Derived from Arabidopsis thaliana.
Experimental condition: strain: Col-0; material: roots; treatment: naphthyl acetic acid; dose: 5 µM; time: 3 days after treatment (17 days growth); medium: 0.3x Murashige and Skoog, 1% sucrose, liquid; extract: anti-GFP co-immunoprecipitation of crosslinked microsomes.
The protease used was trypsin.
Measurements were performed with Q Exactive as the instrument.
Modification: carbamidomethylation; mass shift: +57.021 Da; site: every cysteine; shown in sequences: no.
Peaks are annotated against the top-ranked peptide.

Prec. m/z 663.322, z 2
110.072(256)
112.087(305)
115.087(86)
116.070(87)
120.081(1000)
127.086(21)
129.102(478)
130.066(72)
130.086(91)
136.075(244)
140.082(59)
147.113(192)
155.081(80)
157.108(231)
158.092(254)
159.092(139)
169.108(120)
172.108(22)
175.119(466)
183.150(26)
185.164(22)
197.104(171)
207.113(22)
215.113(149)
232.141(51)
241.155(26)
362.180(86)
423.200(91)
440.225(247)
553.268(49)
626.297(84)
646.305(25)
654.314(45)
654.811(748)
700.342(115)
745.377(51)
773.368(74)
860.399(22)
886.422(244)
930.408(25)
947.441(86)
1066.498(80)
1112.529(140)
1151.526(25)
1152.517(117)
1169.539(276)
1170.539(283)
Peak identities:
175.119 y(1)+ +R
232.141 y(2)+ +G
553.268 y(5)+ +SSF
700.342 y(6)+ +F
886.422 y(7)+ +W
1112.529 y(9)+ +PE
1169.539 y(10)+ +G
440.225 b(4)+
626.297 b(5)+ +W
773.368 b(6)+ +F
860.399 b(7)+ +S
947.441 b(8)+ +S
1151.526 b(10)+ +FG
157.108 y(1)-H2O+
158.092 y(1)-NH3+
215.113 y(2)-NH3+
362.180 y(3)-NH3+
1152.517 y(10)-NH3+
197.104 b(2)-NH3+
423.200 b(4)-NH3+
930.408 b(8)-NH3+
745.377 a(6)+
654.314 parent-H2O++
654.811 parent-NH3++
127.086 internal-GP-CO
155.081 internal-GP
112.087 Imm-R-NH3
120.081 Imm-F
159.092 Imm-W
1170.539 y(10)+ isotope
Plausible peptides:
1) RGPEWFSSFGR | 0.99
PTMs: none | Theoretical neutral mass: 1324.6313 Da | Share of listed intensity explained: 75% | Bonds covered: 9 of 10 | Source protein: NADH dehydrogenase [ubiquinone] flavoprotein 1, mitochondrial (At5g08530, Q9FNN5) | Species: Arabidopsis thaliana | Measured neutral mass: 1324.629 Da